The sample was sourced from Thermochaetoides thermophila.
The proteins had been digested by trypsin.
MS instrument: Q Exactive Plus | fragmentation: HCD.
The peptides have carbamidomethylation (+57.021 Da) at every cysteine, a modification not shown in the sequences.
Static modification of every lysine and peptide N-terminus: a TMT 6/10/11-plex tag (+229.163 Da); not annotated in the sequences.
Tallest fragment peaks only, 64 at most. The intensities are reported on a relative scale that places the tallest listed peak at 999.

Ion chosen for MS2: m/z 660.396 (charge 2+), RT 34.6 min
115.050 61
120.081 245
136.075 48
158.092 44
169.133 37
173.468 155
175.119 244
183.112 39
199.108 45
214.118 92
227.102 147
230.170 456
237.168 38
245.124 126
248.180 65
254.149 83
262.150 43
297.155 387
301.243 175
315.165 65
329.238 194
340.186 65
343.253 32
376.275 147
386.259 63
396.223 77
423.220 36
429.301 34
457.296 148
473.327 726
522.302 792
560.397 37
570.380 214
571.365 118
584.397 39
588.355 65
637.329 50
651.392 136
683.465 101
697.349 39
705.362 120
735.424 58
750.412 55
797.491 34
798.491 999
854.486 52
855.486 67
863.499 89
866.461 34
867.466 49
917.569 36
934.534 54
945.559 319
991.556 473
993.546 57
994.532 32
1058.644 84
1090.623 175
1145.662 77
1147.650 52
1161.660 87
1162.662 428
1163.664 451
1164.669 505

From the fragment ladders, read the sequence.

Precursor neutral mass is 1318.777 Da (m/z 660.396, charge state 2+).

Take water plus a proton (19.018) as the start and read the y series from the C-terminus:
y1 175.119: +156.101 = R
y2 262.150: +87.031 = S
y4 522.302: +260.152 = a gap that may be F + L/I (this step gives no order)
y5 637.329: +115.027 = D
y6 750.412: +113.083 = L/I
y7 863.499: +113.087 = L/I
y8 934.534: +71.035 = A
y9 991.556: +57.022 = G
Between the last y ion and the whole peptide (MH+): 328.23 = V with the terminal +229.16

b series from the N-terminal end, starting value H+ (1.007):
b1 329.238: +328.231 = V with the terminal +229.16
b2 386.259: +57.021 = G
b3 457.296: +71.037 = A
b4 570.380: +113.084 = L/I
b5 683.465: +113.085 = L/I
b6 798.491: +115.026 = D
b7 945.559: +147.068 = F
b8 1058.644: +113.085 = L/I
Remainder from the last b ion to MH+ minus water: 243.13 = a gap that may be R + S (this step gives no order)

The match is the peptide VGALLDFISR. Its calculated mass is 1318.781 Da. These steps cannot tell L from I.

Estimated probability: 0.99
Peak annotations: 120.081 (imm(F)); 158.092 (y1-NH3); 175.119 (y1); 230.170 (cleaved tag); 245.124 (y2-NH3); 262.150 (y2); 301.243 (a1); 329.238 (b1); 386.259 (b2); 429.301 (a3); 457.296 (b3); 522.302 (y4); 570.380 (b4); 637.329 (y5); 651.392 (precursor-H2O^2); 683.465 (b5); 750.412 (y6); 798.491 (b6); 863.499 (y7); 917.569 (a7); 934.534 (y8); 945.559 (b7); 991.556 (y9); 1058.644 (b8)